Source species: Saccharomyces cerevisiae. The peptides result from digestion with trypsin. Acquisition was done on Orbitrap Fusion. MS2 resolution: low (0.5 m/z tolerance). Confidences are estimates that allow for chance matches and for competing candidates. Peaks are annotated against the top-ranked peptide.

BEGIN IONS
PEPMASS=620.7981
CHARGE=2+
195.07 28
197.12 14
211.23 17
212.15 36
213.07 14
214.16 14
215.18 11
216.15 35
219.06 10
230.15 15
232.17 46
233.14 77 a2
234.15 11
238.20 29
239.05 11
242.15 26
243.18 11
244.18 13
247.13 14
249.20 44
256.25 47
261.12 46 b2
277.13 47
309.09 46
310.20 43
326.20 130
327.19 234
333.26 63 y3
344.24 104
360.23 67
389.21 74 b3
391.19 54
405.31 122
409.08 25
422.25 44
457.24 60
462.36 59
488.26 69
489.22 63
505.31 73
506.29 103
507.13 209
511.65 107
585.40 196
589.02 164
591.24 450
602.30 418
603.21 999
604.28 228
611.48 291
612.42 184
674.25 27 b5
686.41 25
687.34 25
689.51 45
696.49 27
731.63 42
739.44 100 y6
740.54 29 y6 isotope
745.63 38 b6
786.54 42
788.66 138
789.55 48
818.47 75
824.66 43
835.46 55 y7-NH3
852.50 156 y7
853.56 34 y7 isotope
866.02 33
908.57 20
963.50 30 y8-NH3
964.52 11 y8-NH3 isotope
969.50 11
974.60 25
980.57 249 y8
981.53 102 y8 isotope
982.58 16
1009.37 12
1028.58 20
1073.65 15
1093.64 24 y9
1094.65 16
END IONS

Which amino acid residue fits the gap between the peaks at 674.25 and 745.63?
A difference of 71.38 is observed; it matches alanine (A), residue mass 71.04.

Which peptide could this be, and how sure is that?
{"M(ox)IQLD(cam)AYGEK": "85%", "something unlisted": "15%"}

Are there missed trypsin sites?
No site was missed.

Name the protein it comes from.
SWI/SNF global transcription activator complex subunit SWP82 (SWP82, P43554), residues 89 to 98.

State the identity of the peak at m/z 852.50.
At m/z 852.50 the ion is y7, which denotes the last 7 residues (LDAYGEK), charge 1+.